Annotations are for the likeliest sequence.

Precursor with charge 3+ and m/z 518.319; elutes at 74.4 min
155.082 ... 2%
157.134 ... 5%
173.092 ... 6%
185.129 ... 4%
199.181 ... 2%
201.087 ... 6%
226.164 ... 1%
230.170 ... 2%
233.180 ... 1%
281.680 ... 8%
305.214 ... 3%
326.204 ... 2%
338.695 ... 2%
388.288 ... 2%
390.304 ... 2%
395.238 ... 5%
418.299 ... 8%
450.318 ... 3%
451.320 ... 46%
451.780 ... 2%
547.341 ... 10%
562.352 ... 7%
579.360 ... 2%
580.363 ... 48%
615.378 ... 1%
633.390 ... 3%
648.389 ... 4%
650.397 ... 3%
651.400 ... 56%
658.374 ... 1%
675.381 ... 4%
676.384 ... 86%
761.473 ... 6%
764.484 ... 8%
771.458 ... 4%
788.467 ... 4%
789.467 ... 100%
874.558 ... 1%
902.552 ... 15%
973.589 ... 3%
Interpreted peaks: b(4) (789.467), b(3) (676.384), y(3) (651.400), y(2) (580.363), y(1) (451.320), b(5) (902.552), b(2) (547.341), y(2)-H2O(2+) (281.680), b(1) (418.299), y(4) (764.484), y(2)-H2O (562.352), internal AE (201.087), a(4) (761.473), internal AE-CO (173.092), internal LA-CO (157.134), internal LA (185.129), a(3) (648.389), b(4)-H2O (771.458), tag ion (305.214), b(6) (973.589), y(3)-H2O (633.390), y(3)(2+) (326.204), a(1) (390.304), a(5) (874.558), y(1)(2+) (226.164), b(3)-H2O (658.374)
Sequence: [+304.2071]-IEELLAEK[+304.2071] (99%)
PTMs: a TMTpro tag on the N-terminus and a TMTpro tag on K8 | Monoisotopic mass: 1551.9369 Da | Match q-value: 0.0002 | Protein: NEDD8-activating enzyme E1 catalytic subunit (Uba3, Q8C878) | Stretches of unproven order: none

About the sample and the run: organism=Mus musculus. Cleaved with trypsin. Peptides were fragmented with HCD.